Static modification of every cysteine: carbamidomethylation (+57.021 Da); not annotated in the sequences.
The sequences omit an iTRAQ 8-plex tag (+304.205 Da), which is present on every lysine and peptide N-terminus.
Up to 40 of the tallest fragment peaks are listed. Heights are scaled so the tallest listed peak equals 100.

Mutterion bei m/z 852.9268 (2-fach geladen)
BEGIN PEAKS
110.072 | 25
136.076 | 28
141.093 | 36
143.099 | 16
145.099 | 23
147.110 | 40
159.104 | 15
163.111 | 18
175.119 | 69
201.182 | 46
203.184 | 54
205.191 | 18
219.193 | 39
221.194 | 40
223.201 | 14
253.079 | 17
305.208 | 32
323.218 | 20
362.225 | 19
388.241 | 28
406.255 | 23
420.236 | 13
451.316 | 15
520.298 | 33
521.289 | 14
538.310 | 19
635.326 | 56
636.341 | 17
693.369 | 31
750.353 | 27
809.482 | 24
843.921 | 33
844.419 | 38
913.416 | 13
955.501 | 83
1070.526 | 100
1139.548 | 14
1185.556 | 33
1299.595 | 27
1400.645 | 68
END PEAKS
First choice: TNN[+0.9840]DYVGYGQLR [98%]
Mods: deamidation on N3
Calculated mass: 1703.8422 Da
Precursor error: -1.8 ppm
Cleavages seen: 8 of 11
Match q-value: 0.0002
Measured neutral mass: 1703.839 Da
Assignments: 136.076: imm. Y, 175.119: y1+, 406.255: b1+, 520.298: b2+, 635.326: b3+, 636.341: y5+, 693.369: y6+, 750.353: b4+, 843.921: parent-H2O++, 844.419: parent-NH3++, 913.416: b5+, 955.501: y8+, 1070.526: y9+, 1185.556: y10+, 1299.595: y11+, 1400.645: b10-NH3+

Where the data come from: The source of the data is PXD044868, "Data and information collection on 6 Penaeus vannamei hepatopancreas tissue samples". Derived from Penaeus vannamei. Sample conditions: material: hepatopancreas; treatment: white spot syndrome virus infection; time: 12 h post infection. Proteolysis was carried out with trypsin. The peptides were measured on Q Exactive HF.